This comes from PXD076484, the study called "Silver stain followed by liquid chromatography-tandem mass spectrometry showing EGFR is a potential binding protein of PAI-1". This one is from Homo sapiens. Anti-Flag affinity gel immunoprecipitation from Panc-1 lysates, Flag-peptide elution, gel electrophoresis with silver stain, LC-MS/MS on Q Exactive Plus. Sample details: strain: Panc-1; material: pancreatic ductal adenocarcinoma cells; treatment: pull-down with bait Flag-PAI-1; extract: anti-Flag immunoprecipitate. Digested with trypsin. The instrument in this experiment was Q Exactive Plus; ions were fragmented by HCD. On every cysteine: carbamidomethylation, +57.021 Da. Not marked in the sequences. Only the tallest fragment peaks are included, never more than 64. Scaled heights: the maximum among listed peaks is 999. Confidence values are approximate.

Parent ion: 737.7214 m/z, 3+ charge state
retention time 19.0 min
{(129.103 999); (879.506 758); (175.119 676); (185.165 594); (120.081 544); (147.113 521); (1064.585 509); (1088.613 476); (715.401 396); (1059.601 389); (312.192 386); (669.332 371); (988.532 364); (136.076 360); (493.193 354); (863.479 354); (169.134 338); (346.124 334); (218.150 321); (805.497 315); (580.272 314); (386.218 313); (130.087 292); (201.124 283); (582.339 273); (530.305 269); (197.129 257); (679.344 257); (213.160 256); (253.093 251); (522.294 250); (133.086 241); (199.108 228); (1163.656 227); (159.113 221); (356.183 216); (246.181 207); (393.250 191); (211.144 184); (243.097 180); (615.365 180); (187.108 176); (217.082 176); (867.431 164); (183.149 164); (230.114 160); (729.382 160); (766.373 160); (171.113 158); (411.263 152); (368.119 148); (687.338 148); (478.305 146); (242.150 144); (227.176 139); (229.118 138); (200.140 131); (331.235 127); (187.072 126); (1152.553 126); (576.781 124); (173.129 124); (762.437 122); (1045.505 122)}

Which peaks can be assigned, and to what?
imm. F: 120.081
y1-18: 129.103
y1-17: 130.087
y1: 147.113
a2: 185.165
y2-18: 200.140
y2-17: 201.124
b2: 213.160
y2: 218.150
y3: 331.235
int DHD: 368.119
y4: 478.305
y9^2+: 530.305
b10^2+: 576.781
b5: 580.272
y5: 615.365
b6: 679.344
y6: 762.437
b7: 766.373
y7: 863.479
b15^2+: 867.431
y9: 1059.601
b10: 1152.553

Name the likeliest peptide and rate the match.
VLDHDVSKEEPVTFHFLAK [confident]
Likely also present: TPIVGQPSIPGGPVR/2 at m/z 737.92, with y1 175.119, b2 199.108, b3 312.192, b4 411.263, y6 582.339, y9 879.506, y11 1064.585, y12 1163.656